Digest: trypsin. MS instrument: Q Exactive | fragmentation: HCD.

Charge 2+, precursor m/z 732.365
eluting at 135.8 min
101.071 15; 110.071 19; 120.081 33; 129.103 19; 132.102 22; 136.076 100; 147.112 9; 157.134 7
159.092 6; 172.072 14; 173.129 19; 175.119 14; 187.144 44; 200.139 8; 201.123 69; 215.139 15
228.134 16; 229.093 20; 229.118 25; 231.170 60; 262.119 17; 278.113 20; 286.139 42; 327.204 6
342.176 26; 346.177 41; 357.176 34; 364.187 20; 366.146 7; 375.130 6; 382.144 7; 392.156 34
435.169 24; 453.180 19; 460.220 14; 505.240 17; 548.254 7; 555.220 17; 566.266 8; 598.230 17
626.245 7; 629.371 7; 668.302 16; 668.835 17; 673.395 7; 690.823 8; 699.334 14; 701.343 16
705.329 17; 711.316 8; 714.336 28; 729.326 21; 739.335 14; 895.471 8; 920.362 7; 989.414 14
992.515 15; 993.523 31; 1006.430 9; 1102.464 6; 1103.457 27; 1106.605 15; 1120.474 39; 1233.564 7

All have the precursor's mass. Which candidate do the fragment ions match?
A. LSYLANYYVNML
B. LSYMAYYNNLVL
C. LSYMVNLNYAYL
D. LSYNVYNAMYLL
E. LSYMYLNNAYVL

LSYMAYYNNLVL, listed as B.

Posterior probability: 99%
Interpreted peaks: {"132.10": "y1", "136.08": "immonium Y", "173.13": "a2", "201.12": "b2", "231.17": "y2", "327.20": "internal-NLV", "342.18": "internal-NNL", "346.18": "b3-H2O", "364.19": "b3", "366.15": "internal-YMA", "382.14": "internal-SYM", "392.16": "internal-YNN", "453.18": "internal-SYMA", "505.24": "internal-YNNL", "548.25": "b5-H2O", "555.22": "internal-YYNN", "566.27": "b5", "711.32": "b6-H2O", "729.33": "b6", "989.41": "b8-NH3", "1006.43": "b8", "1102.46": "b9-H2O", "1103.46": "b9-NH3", "1120.47": "b9", "1233.56": "b10"}